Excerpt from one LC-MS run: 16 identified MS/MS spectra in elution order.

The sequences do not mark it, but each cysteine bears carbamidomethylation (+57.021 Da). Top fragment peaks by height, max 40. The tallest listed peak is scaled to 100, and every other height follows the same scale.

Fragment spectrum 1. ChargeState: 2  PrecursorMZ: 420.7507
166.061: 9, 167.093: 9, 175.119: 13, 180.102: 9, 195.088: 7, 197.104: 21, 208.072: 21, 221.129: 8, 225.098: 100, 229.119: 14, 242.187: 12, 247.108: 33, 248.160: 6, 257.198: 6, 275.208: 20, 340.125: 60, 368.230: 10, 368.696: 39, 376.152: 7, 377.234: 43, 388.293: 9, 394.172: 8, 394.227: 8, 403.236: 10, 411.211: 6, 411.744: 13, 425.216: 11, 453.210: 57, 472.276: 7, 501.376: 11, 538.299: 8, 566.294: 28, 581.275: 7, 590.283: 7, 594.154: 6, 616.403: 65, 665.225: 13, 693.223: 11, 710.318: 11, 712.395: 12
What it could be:
* SHDILKK (confident, 99%)
Mods: none
Calculated monoisotopic mass: 839.4865 Da
Bonds covered: 5 of 6
Source protein: Glutamate synthase [NADPH] large chain (gltB, O67512)
Labelled peaks: 275.208 is y2 +KK, 388.293 is y3 +L, 501.376 is y4 +I, 616.403 is y5 +D, 377.234 is y6²⁺ +H, 225.098 is b2 +SH, 340.125 is b3 +D, 453.210 is b4 +I, 566.294 is b5 +L, 257.198 is y2-H2O, 368.230 is y6-H2O²⁺, 197.104 is a2, 425.216 is a4, 538.299 is a5, 411.744 is p-H2O²⁺, 229.119 is int DI, 242.187 is int LK

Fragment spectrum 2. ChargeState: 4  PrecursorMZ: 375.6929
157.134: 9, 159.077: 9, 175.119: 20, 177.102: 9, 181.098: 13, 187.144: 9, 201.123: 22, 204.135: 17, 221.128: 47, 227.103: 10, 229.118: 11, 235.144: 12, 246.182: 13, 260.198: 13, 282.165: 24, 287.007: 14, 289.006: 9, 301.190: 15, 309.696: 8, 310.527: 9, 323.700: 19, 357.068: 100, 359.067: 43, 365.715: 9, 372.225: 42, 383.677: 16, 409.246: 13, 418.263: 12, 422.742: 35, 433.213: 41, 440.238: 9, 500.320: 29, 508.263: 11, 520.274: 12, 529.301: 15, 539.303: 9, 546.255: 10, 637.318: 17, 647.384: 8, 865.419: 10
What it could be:
* VEEHRVDPEYVK (fairly confident, 90%)
Mods: none
Calculated monoisotopic mass: 1498.7416 Da
Bonds covered: 4 of 11
Source protein: S-adenosylmethionine:tRNA ribosyltransferase-isomerase (queA, O67043)
Labelled peaks: 246.182 is y2 +VK, 409.246 is y3 +Y, 229.118 is b2 +VE, 865.419 is b7, 433.213 is b7²⁺, 546.255 is b9²⁺ +PE, 520.274 is y4-H2O, 201.123 is a2

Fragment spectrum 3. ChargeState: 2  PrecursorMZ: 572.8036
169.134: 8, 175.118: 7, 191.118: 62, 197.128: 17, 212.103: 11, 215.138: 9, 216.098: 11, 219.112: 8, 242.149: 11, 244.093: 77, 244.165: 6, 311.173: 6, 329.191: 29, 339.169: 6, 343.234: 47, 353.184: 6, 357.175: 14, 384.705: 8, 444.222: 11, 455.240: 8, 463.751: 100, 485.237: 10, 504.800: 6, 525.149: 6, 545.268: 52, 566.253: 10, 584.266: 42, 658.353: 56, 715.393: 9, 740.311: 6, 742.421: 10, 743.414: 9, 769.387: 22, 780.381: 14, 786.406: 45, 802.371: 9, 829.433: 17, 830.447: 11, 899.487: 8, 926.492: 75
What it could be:
* AFPNEKDPVK (fairly confident, 90%)
Mods: none
Calculated monoisotopic mass: 1143.5924 Da
Bonds covered: 4 of 9
Source protein: Cytochrome c peroxidase (cpx, O66533)
Labelled peaks: 343.234 is y3 +PVK, 715.393 is y6 +EKD, 829.433 is y7 +N, 926.492 is y8 +P, 463.751 is y8²⁺, 219.112 is b2 +AF, 802.371 is b7, 455.240 is y8-NH3²⁺, 191.118 is a2, 584.266 is int PNEKD

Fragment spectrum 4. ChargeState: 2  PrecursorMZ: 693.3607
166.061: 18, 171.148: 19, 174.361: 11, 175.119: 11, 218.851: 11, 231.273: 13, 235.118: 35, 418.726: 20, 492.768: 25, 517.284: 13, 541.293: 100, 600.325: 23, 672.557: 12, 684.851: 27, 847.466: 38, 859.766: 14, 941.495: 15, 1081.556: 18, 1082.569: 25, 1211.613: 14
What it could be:
* GEGAILVNDRGER (fairly confident, 90%)
Mods: none
Calculated monoisotopic mass: 1384.7059 Da
Bonds covered: 5 of 12
Source protein: L-aspartate oxidase (nadB, O66973)
Labelled peaks: 175.119 is y1 +R, 517.284 is y4 +RGE, 600.325 is y11²⁺, 541.293 is b6, 1082.569 is b11, 1211.613 is b12 +E, 941.495 is y8-NH3, 684.851 is p-NH3²⁺

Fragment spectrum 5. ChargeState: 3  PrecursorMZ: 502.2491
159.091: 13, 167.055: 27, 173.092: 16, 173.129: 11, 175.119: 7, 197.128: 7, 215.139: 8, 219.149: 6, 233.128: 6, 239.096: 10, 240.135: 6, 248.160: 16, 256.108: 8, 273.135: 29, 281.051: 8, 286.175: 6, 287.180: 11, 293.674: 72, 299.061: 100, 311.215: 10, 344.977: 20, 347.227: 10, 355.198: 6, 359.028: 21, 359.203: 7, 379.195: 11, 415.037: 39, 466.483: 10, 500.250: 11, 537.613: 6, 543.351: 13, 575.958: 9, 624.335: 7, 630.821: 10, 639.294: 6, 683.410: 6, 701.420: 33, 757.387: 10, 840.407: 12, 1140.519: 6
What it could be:
* EKPYFSENYVTK (fairly confident, 90%)
Mods: none
Calculated monoisotopic mass: 1503.7246 Da
Bonds covered: 5 of 11
Source protein: Mannose-1-phosphate guanyltransferase (mpg, O66933)
Labelled peaks: 248.160 is y2 +TK, 347.227 is y3 +V, 624.335 is y5 +NY, 840.407 is y7 +SE, 355.198 is b3 +EKP, 240.135 is b2-H2O, 500.250 is b4-H2O

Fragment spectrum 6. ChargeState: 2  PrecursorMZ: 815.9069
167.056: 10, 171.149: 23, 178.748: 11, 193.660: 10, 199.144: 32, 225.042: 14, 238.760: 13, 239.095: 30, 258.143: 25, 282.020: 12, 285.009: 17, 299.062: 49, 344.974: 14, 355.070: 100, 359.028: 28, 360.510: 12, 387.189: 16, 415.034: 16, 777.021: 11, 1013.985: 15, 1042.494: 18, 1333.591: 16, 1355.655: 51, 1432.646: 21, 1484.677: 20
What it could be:
* VVVWDRDGDALEEK (fairly confident, 90%)
Mods: none
Calculated monoisotopic mass: 1629.7999 Da
Bonds covered: 5 of 13
Source protein: Propionate--CoA ligase (acs, O67872)
Labelled peaks: 1333.591 is y11, 1432.646 is y12 +V, 199.144 is b2 +VV, 1042.494 is b9, 1355.655 is b12 +ALE, 1484.677 is b13 +E, 258.143 is y2-H2O, 387.189 is y3-H2O, 171.149 is a2

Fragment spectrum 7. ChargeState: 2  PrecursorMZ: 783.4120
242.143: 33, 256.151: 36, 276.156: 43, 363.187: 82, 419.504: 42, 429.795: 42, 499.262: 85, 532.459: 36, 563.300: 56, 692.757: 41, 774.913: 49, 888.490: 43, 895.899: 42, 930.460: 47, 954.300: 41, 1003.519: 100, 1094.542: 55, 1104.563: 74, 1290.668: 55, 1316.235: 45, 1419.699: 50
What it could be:
* RGAVDIYLDTVSEK (confident, 99%)
Mods: none
Calculated monoisotopic mass: 1564.8097 Da
Bonds covered: 7 of 13
Source protein: Alanine--glyoxylate aminotransferase family protein (aq_1593, O67530)
Labelled peaks: 276.156 is y2 +EK, 363.187 is y3 +S, 563.300 is y5 +TV, 499.262 is b5, 888.490 is b8 +IYL, 1003.519 is b9 +D, 1104.563 is b10 +T, 1290.668 is b12 +VS, 1419.699 is b13 +E

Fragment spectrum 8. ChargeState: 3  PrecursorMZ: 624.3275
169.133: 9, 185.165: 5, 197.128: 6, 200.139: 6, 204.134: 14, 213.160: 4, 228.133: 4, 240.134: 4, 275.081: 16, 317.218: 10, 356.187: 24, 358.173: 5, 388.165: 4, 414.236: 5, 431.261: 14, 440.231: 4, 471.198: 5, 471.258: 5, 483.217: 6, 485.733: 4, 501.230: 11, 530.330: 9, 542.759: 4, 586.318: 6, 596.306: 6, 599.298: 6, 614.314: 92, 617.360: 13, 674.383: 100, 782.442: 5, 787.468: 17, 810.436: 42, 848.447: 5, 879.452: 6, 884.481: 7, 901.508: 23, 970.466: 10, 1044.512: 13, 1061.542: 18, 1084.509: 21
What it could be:
* KEAGDLPVCNLGSVNLGK (confident, 99%)
Mods: only the fixed ones
Calculated monoisotopic mass: 1869.9618 Da
Bonds covered: 12 of 17
Source protein: Ribonucleoside-diphosphate reductase subunit alpha (nrdA, O66503)
Labelled peaks: 204.134 is y2 +GK, 317.218 is y3 +L, 431.261 is y4 +N, 530.330 is y5 +V, 617.360 is y6 +S, 674.383 is y7 +G, 787.468 is y8 +L, 901.508 is y9 +N, 1061.542 is y10 +C, 501.230 is b5, 614.314 is b6 +L, 356.187 is b7²⁺ +P, 810.436 is b8 +V, 970.466 is b9 +C, 485.733 is b9²⁺, 1084.509 is b10 +N, 542.759 is b10²⁺, 599.298 is b11²⁺ +L, 414.236 is y4-NH3, 884.481 is y9-NH3, 1044.512 is y10-NH3, 240.134 is b2-H2O, 483.217 is b5-H2O, 596.306 is b6-H2O, 586.318 is a6, 782.442 is a8, 169.133 is int PV-CO, 197.128 is int PV, 200.139 is int NL-CO, 228.133 is int NL, 275.081 is int CN, 358.173 is int GSVN, 388.165 is int CNL

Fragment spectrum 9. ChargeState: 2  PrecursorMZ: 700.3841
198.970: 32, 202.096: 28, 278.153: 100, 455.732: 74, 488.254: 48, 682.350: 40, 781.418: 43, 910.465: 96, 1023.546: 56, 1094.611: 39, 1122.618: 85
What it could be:
* REGEPLVELVMK (fairly confident, 90%)
Mods: none
Calculated monoisotopic mass: 1398.7541 Da
Bonds covered: 5 of 11
Source protein: Nicotinate phosphoribosyltransferase (aq_1056, O67155)
Labelled peaks: 278.153 is y2 +MK, 682.350 is b6, 781.418 is b7 +V, 910.465 is b8 +E, 455.732 is b8²⁺, 1023.546 is b9 +L, 1122.618 is b10 +V, 1094.611 is a10

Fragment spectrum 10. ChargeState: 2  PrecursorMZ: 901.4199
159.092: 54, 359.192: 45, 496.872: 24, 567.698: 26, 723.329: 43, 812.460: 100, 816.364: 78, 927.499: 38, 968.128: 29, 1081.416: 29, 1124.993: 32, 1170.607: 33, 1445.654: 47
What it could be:
* AVWCDGWDPTRVPDK (fairly confident, 90%)
Mods: only the fixed ones
Calculated monoisotopic mass: 1800.8254 Da
Bonds covered: 6 of 14
Source protein: DUF2267 domain-containing protein (aq_888, O67038)
Labelled peaks: 359.192 is y3 +PDK, 812.460 is y7, 927.499 is y8 +D, 1170.607 is y10 +GW, 1445.654 is y12 +CD, 723.329 is y12²⁺, 816.364 is y13²⁺ +W, 159.092 is immonium W

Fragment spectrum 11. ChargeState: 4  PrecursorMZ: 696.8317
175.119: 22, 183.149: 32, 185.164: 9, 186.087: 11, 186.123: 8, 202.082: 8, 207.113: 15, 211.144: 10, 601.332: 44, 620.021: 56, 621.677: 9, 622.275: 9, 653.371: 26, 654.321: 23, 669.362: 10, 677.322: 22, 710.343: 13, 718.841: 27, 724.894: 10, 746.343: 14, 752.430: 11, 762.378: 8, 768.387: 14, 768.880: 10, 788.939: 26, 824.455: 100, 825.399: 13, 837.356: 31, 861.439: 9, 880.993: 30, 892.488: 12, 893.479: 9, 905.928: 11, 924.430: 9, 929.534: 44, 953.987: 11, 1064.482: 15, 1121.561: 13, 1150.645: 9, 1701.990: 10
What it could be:
* DYRIECINANVEWNDYKPISER (confident, 99%)
Mods: only the fixed ones
Calculated monoisotopic mass: 2783.2973 Da
Bonds covered: 12 of 21
Source protein: Calcineurin-like phosphoesterase domain-containing protein (aq_1666, O67582)
Labelled peaks: 175.119 is y1 +R, 601.332 is y5, 892.488 is y7 +YK, 1121.561 is y9 +ND, 654.321 is y10²⁺ +W, 718.841 is y11²⁺ +E, 768.387 is y12²⁺ +V, 825.399 is y13²⁺ +N, 746.343 is y18³⁺, 677.322 is b5, 837.356 is b6 +C, 1064.482 is b8 +IN

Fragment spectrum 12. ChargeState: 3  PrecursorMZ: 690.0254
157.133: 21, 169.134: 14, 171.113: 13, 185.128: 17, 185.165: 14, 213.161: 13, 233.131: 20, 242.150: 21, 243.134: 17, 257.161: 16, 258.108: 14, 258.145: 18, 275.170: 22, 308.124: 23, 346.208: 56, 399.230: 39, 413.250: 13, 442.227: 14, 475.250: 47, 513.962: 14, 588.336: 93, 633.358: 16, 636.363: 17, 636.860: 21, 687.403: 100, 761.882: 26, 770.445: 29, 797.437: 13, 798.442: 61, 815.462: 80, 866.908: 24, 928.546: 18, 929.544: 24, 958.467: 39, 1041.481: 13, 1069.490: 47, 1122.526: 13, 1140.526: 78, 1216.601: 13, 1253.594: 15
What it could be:
* LKEFYDSGEALQVLEAQK (fairly confident, 90%)
Mods: none
Calculated monoisotopic mass: 2067.0524 Da
Bonds covered: 8 of 17
Source protein: Beta lactamase (cphA2, O67103)
Labelled peaks: 275.170 is y2 +QK, 346.208 is y3 +A, 475.250 is y4 +E, 588.336 is y5 +L, 687.403 is y6 +V, 815.462 is y7 +Q, 928.546 is y8 +L, 1069.490 is b9, 1140.526 is b10 +A, 1253.594 is b11 +L, 257.161 is y2-H2O, 258.145 is y2-NH3, 798.442 is y7-NH3, 399.230 is y7-H2O²⁺, 157.133 is int AL-CO, 185.128 is int AL, 185.165 is int VL-CO, 213.161 is int VL, 242.150 is int LQ, 243.134 is int LE, 258.108 is int GEA, 442.227 is int EALQ

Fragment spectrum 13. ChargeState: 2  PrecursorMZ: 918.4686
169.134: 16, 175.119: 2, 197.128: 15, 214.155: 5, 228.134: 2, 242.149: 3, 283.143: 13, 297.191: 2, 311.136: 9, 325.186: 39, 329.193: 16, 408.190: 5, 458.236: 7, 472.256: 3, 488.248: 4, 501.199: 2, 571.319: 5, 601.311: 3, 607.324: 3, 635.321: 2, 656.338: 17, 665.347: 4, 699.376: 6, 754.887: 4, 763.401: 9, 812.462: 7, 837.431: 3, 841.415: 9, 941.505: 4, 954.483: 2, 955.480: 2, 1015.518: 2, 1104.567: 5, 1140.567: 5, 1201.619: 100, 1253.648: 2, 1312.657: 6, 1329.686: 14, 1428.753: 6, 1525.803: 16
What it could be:
* YFPVQPYELQIEPGR (confident, 99%)
Mods: none
Calculated monoisotopic mass: 1834.9254 Da
Bonds covered: 12 of 14
Source protein: ornithine decarboxylase (speC, O66940)
Labelled peaks: 175.119 is y1 +R, 329.193 is y3 +PG, 458.236 is y4 +E, 571.319 is y5 +I, 699.376 is y6 +Q, 812.462 is y7 +L, 941.505 is y8 +E, 1104.567 is y9 +Y, 1201.619 is y10 +P, 601.311 is y10²⁺, 1329.686 is y11 +Q, 665.347 is y11²⁺, 1428.753 is y12 +V, 1525.803 is y13 +P, 763.401 is y13²⁺, 311.136 is b2 +YF, 408.190 is b3 +P, 635.321 is b5 +VQ, 1312.657 is y11-NH3, 656.338 is y11-H2O²⁺, 754.887 is y13-NH3²⁺, 283.143 is a2, 607.324 is a5, 169.134 is int PV-CO, 197.128 is int PV, 214.155 is int LQ-CO, 228.134 is int VQ, 242.149 is int LQ, 325.186 is int PVQ, 472.256 is int FPVQ, 488.248 is int VQPY

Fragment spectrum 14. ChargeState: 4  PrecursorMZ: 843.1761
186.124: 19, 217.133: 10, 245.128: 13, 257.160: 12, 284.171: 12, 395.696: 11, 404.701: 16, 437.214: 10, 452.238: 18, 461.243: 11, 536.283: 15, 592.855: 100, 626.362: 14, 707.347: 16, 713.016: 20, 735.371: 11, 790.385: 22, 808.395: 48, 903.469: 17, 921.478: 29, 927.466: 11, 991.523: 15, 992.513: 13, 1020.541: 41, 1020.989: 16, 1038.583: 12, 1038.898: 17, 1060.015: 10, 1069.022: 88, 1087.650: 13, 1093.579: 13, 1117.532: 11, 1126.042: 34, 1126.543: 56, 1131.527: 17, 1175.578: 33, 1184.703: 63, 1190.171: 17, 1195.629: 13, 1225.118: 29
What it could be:
* GHELVGNTIVVNPGEFEEGRYAFLDLTQHK (fairly confident, 90%)
Mods: none
Calculated monoisotopic mass: 3368.6790 Da
Bonds covered: 12 of 29
Source protein: Metallophosphoesterase TT1561-like domain-containing protein (aq_1956, O67769)
Labelled peaks: 284.171 is y2 +HK, 626.362 is y5 +LTQ, 927.466 is y15²⁺, 1069.022 is y18²⁺ +PGE, 713.016 is y18³⁺, 1126.042 is y19²⁺ +N, 1175.578 is y20²⁺ +V, 1225.118 is y21²⁺ +V, 437.214 is b4, 536.283 is b5 +V, 707.347 is b7 +GN, 808.395 is b8 +T, 404.701 is b8²⁺, 921.478 is b9 +I, 461.243 is b9²⁺, 1020.541 is b10 +V, 790.385 is b22³⁺, 1060.015 is y18-H2O²⁺, 1117.532 is y19-NH3²⁺, 395.696 is b8-H2O²⁺, 903.469 is b9-H2O, 452.238 is b9-H2O²⁺, 1126.543 is y19²⁺+i
Probable second peptide in the scan: AGKPFFTIEPEIVDKDGNKVPPNTVGFLVIK (4+), giving 257.160 is b3, 991.523 is b9, 1087.650 is y10, 1184.703 is y11

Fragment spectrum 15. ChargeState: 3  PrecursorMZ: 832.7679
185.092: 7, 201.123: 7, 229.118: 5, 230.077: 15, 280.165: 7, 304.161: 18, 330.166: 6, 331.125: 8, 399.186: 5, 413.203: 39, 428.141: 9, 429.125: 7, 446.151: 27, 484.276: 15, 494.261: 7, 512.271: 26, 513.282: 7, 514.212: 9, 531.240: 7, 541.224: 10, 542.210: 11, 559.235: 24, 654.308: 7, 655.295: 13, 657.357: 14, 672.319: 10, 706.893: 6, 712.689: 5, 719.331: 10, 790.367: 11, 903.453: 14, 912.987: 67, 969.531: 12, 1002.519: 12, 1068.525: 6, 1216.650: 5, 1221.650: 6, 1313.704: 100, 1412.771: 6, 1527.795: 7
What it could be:
* DNTDLLPSIDVPTLVIAGKDDER (confident, 99%)
Mods: none
Calculated monoisotopic mass: 2495.2755 Da
Bonds covered: 14 of 22
Source protein: AB hydrolase-1 domain-containing protein (aq_327, O66664)
Labelled peaks: 304.161 is y2 +ER, 719.331 is y6, 790.367 is y7 +A, 903.453 is y8 +I, 1002.519 is y9 +V, 1216.650 is y11 +TL, 1313.704 is y12 +P, 657.357 is y12²⁺, 1412.771 is y13 +V, 706.893 is y13²⁺, 1527.795 is y14 +D, 912.987 is y17²⁺ +PSI, 969.531 is y18²⁺ +L, 230.077 is b2 +DN, 331.125 is b3 +T, 446.151 is b4 +D, 559.235 is b5 +L, 672.319 is b6 +L, 428.141 is b4-H2O, 429.125 is b4-NH3, 541.224 is b5-H2O, 542.210 is b5-NH3, 654.308 is b6-H2O, 655.295 is b6-NH3, 531.240 is a5, 185.092 is int PS, 201.123 is int SI, 229.118 is int DL, 330.166 is int TDL, 413.203 is int PSID, 512.271 is int PSIDV

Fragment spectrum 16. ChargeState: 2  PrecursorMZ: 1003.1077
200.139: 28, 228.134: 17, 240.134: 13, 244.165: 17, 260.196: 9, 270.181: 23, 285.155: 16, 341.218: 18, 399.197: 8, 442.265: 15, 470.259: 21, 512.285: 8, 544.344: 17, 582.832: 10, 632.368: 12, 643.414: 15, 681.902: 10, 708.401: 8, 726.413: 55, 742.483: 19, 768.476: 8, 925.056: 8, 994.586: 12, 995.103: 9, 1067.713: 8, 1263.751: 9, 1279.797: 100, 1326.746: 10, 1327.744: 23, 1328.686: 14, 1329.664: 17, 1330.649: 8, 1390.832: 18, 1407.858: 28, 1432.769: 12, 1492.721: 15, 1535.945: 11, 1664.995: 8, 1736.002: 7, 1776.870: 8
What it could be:
* GVIAEKQPDILVVVGNILK (confident, 99%)
Mods: none
Calculated monoisotopic mass: 2004.1983 Da
Bonds covered: 12 of 18
Source protein: Metallophosphoesterase TT1561-like domain-containing protein (aq_1956, O67769)
Labelled peaks: 260.196 is y2 +LK, 544.344 is y5 +GNI, 643.414 is y6 +V, 742.483 is y7 +V, 1067.713 is y10 +ILV, 1279.797 is y12 +PD, 1407.858 is y13 +Q, 1535.945 is y14 +K, 768.476 is y14²⁺, 1664.995 is y15 +E, 1736.002 is y16 +A, 925.056 is y17²⁺ +I, 270.181 is b3 +GVI, 341.218 is b4 +A, 470.259 is b5 +E, 726.413 is b7 +KQ, 582.832 is b11²⁺, 632.368 is b12²⁺ +V, 681.902 is b13²⁺ +V, 1390.832 is y13-NH3, 708.401 is b7-H2O, 442.265 is a5, 994.586 is p-NH3²⁺, 200.139 is int NI-CO, 228.134 is int NI, 285.155 is int GNI

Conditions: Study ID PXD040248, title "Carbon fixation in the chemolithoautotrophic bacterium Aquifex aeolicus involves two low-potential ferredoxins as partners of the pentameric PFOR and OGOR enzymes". Source species: Aquifex aeolicus. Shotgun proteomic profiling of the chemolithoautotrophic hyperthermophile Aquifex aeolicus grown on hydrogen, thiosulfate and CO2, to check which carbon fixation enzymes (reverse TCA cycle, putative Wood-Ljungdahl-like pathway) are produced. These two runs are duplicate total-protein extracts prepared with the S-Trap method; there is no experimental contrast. Experimental condition: strain: VF5; material: cells; medium: SME mineral medium with H2/CO2 and thiosulfate; time: late exponential phase; extract: soluble fraction. Digestion: trypsin. Setup: Q Exactive, HCD.